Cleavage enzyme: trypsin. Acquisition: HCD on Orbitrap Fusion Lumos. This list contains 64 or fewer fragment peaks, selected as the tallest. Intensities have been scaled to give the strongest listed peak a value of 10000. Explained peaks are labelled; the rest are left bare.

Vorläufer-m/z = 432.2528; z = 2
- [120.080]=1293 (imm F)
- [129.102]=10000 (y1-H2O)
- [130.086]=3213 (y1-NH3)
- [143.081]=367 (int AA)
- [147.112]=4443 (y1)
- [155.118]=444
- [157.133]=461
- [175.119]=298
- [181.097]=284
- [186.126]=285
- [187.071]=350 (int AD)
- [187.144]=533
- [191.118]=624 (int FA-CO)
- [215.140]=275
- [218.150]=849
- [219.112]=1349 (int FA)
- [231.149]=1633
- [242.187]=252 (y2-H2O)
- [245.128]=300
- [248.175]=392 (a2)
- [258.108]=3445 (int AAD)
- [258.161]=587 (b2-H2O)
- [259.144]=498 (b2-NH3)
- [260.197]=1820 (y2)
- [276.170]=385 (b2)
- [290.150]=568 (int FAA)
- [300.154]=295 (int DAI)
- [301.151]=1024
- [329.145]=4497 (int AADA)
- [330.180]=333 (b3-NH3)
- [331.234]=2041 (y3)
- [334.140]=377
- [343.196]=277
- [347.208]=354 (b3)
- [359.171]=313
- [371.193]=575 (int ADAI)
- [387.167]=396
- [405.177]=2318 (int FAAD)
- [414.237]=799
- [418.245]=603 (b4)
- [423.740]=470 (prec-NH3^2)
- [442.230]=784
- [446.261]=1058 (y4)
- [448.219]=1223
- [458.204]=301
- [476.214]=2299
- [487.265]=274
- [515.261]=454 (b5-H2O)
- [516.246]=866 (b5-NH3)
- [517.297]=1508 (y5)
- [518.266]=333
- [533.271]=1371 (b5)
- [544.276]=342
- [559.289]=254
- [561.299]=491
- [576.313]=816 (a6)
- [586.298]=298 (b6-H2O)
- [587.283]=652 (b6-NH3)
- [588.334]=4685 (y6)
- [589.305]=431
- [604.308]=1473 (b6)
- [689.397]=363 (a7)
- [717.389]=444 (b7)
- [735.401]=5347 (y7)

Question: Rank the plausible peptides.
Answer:
#1 KFAADAIK: firm, 99%

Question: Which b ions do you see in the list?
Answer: b2, b3, b4, b5, b6 and b7.

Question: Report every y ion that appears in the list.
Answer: y1, y2, y3, y4, y5, y6 and y7.

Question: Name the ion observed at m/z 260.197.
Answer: The peak at m/z 260.197 is y2: the last 2 residues (IK), charge 1+.

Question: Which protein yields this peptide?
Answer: Transaldolase (Taldo1, Q93092), residues 314 to 321.